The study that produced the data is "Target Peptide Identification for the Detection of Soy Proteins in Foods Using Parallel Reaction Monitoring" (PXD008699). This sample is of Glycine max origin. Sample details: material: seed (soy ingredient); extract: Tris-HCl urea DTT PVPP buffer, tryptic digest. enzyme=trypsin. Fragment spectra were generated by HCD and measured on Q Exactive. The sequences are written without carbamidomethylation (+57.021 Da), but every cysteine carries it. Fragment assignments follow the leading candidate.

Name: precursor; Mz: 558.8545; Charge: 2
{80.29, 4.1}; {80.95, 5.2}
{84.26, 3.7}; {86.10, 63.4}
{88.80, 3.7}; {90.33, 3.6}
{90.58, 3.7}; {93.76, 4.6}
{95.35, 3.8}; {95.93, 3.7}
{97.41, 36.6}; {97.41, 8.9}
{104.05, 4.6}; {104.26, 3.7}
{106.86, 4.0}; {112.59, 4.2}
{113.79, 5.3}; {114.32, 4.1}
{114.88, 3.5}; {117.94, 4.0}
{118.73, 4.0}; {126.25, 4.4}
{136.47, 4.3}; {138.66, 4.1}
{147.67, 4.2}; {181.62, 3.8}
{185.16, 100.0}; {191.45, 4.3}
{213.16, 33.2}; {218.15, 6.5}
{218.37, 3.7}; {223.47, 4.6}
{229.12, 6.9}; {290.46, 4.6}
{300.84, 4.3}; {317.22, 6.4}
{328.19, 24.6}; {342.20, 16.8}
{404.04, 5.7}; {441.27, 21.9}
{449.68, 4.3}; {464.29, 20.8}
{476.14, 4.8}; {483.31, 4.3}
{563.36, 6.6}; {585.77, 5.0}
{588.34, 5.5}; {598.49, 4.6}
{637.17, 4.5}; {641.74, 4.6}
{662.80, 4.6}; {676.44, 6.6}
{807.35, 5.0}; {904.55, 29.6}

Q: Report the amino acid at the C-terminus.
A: The residue is lysine (K).

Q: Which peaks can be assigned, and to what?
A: 185.16 -> a2; 86.10 -> immonium L/I; 213.16 -> b2; 904.55 -> y8; 328.19 -> b3; 441.27 -> b4; 464.29 -> y4; 342.20 -> internal IDL; 229.12 -> internal ID; 563.36 -> y5; 676.44 -> y6; 218.15 -> y2; 317.22 -> y3

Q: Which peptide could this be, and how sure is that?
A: VIDLLVFVAK
Confidence: 0.99
Next best: -

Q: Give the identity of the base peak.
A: Identity of m/z 185.16: a2 - the first 2 residues (VI), charge 1+, minus CO.

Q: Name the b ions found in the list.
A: b2, b3 and b4.

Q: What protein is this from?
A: Glyceraldehyde-3-phosphate dehydrogenase (LOC100781161, I1JXG9), residues 326 to 335 (other genes whose proteins hold it: 3).